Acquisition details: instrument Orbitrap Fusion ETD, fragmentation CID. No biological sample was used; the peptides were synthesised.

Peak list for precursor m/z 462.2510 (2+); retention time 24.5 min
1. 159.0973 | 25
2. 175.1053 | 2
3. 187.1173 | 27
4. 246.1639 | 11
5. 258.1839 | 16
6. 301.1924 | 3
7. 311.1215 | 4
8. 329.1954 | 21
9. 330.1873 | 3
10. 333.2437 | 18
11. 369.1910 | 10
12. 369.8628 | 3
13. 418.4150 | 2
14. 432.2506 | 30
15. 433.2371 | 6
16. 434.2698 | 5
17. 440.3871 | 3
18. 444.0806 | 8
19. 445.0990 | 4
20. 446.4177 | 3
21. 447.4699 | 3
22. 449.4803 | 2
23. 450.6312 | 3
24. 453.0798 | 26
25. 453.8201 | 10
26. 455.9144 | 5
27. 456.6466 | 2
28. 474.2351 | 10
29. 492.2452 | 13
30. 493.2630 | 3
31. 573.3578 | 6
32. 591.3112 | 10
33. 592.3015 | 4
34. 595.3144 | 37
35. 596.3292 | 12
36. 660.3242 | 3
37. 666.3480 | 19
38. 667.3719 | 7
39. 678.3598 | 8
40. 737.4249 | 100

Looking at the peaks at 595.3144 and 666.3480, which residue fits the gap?
Spacing 71.0336 -> alanine (A), residue mass 71.0371.

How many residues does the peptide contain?
Residues: 9.

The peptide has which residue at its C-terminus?
Arginine (R).

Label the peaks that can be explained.
y2 +AR 246.16, y4 +VS 432.25, y5 +Y 595.31, y6 +A 666.35, y7 2+ +A 369.19, b5 492.25, b6 +V 591.31, b7 +S 678.36, b5-H2O 474.24, b7-H2O 660.32

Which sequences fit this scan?
SVAAYVSAR [99%]

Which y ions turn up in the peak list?
y2, y4, y5, y6 and y7.